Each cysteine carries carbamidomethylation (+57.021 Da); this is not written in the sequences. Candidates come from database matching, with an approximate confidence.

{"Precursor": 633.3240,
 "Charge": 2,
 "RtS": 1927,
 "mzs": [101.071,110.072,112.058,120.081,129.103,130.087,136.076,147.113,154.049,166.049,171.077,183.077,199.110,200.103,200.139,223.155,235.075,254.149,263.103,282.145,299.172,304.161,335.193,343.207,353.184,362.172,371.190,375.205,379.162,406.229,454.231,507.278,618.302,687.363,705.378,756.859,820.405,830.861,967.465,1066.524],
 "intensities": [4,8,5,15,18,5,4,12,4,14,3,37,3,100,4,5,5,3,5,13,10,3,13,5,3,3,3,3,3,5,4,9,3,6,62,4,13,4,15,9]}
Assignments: 147.113 -> y1 +K | 335.193 -> y3 +TS | 406.229 -> y4 +A | 507.278 -> y5 +T | 705.378 -> y7 +PT | 820.405 -> y8 +D | 967.465 -> y9 +F | 200.103 -> b2 +AQ | 299.172 -> b3 +V | 129.103 -> y1-18 | 130.087 -> y1-17 | 687.363 -> y7-18 | 183.077 -> b2-17 | 282.145 -> b3-17 | 199.110 -> internal PT | 263.103 -> internal FD | 362.172 -> internal VFD | 371.190 -> internal PTTA | 375.205 -> internal QVF | 101.071 -> Q immonium | 120.081 -> F immonium
Possible identities: {"AQVFDPTTATSK": "confident, 99%"}
Modified residues: none
Formula: C55H88N14O20
Explained intensity: 79%
Bond coverage: 8 of 11
Observed mass: 1264.633 Da

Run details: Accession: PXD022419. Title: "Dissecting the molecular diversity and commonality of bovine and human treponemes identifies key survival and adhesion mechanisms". The sample: organism: Treponema pedis; material: cell pellet. Digested with trypsin. These spectra were measured on Q Exactive.